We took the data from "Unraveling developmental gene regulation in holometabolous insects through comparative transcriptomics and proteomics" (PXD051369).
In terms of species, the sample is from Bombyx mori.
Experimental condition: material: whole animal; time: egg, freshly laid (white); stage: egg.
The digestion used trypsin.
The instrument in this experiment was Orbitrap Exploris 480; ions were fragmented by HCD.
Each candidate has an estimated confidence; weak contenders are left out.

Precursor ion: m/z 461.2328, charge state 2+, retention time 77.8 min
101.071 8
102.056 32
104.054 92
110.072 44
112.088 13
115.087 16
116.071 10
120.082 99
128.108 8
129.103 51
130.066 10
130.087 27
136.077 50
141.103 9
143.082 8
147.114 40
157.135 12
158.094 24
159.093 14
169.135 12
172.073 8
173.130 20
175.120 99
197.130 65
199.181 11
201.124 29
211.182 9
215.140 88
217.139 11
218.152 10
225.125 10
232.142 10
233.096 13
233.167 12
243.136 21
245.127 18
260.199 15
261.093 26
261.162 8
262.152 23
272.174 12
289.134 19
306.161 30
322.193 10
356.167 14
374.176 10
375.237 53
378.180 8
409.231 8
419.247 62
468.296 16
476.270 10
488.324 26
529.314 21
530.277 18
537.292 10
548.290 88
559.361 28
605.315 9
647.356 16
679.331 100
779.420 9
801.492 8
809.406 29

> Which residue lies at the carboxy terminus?
Arginine, R.

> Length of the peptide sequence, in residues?
A total of 7 residues.

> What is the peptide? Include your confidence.
ELMELMR (confidence 99%)

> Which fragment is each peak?
175.120	y1 +R
306.161	y2 +M
419.247	y3 +L
548.290	y4 +E
679.331	y5 +M
243.136	b2 +EL
374.176	b3 +M
158.094	y1-17
289.134	y2-17
530.277	y4-18
225.125	b2-18
356.167	b3-18
102.056	a1
215.140	a2
233.096	int. ME-28
261.093	int. ME
104.054	immonium M
112.088	immonium R-17

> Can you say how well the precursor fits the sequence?
Theory gives m/z 461.2303; the error is then +5.5 ppm.